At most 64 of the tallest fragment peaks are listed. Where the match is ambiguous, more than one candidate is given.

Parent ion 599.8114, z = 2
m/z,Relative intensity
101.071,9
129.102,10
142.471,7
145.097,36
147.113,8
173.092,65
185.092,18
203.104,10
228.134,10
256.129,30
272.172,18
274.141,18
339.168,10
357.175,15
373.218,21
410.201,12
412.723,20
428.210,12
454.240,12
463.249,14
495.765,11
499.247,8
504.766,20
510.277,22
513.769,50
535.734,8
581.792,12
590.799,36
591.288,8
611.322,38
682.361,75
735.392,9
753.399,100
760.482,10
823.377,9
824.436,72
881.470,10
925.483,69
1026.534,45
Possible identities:
1) TATTAAATHTPR [secure]
Molecular formula: C49H83N17O18 | Precursor mass error: -1.6 ppm | Explained intensity: 83% | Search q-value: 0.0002 | From protein: Succinate dehydrogenase [ubiquinone] iron-sulfur subunit, mitochondrial (SDH2, P21801) | Position in protein: 21-32 | Taxon: Saccharomyces cerevisiae | Observed mass: 1197.608 Da | Termini: one end was not made by the enzyme
Labelled peaks:
145.097 → a2
173.092 → b2
185.092 → internal TT-H2O
203.104 → internal TT
256.129 → b3-H2O
272.172 → y2
274.141 → b3
357.175 → b4-H2O
373.218 → y3
412.723 → y8++
428.210 → b5-H2O
454.240 → y9-H2O++
463.249 → y9++
499.247 → b6-H2O
504.766 → y10-H2O++
510.277 → y4
513.769 → y10++
611.322 → y5
682.361 → y6
735.392 → y7-H2O
753.399 → y7
824.436 → y8
925.483 → y9
1026.534 → y10

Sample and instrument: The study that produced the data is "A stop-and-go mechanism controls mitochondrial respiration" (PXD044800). The biological source of the sample is Saccharomyces cerevisiae. The sample: material: mitochondria. The peptides come from proteins digested with trypsin. Acquired on Orbitrap Exploris 480.